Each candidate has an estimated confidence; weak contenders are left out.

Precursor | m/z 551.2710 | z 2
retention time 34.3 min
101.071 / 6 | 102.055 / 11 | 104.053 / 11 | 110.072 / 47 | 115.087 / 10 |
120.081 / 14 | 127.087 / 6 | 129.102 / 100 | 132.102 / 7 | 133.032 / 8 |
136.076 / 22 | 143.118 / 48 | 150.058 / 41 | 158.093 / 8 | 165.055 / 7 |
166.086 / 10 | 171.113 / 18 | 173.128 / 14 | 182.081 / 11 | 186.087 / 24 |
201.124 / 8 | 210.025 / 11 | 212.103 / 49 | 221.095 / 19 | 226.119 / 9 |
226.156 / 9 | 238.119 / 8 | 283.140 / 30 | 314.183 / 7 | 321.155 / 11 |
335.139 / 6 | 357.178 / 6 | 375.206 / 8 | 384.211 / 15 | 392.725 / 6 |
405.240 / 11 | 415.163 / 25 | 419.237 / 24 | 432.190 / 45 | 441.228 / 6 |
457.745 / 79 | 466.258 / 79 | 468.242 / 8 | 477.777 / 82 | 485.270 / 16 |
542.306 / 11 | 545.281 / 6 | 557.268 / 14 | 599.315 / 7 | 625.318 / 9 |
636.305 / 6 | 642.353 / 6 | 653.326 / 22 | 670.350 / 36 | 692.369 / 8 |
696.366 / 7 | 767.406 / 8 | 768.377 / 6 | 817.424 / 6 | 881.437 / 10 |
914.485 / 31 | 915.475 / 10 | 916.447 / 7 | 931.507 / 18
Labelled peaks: 150.058: y1; 221.095: y2; 335.139: y3; 432.190: y4; 545.281: y5; 916.447: y8; 186.087: b2; 314.183: b3; 557.268: b5; 670.350: b6; 767.406: b7; 384.211: b7++; 881.437: b8; 441.228: b8++; 415.163: y4-NH3; 653.326: b6-NH3; 375.206: b7-H2O++; 158.093: a2; 642.353: a6; 283.140: int. PNA; 357.178: int. QDL; 485.270: int. KQDL; 101.071: Imm-Q; 104.053: Imm-M
Candidate peptides:
#1 ANKQDLPNAM (99%)
Modifications: none; Elemental formula: C45H76N14O16S; Precursor error: -0.9 ppm; Matched intensity: 31%; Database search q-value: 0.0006; Neutral mass: 1100.527 Da; Cleavage: one end was not made by the enzyme; Order taken from the database: A1-N2, Q4-D5

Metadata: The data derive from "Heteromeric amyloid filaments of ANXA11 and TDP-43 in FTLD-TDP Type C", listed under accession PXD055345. In terms of species, the sample is from Homo sapiens. Recorded for this sample: material: prefrontal cortex, sarkosyl-insoluble filament extract; clinical group: FTLD-TDP type C; extract: sarkosyl-insoluble, chymotrypsin digest; fraction: 3. Proteolysis was carried out with chymotrypsin. Which instrument and fragmentation? Q Exactive Plus and HCD.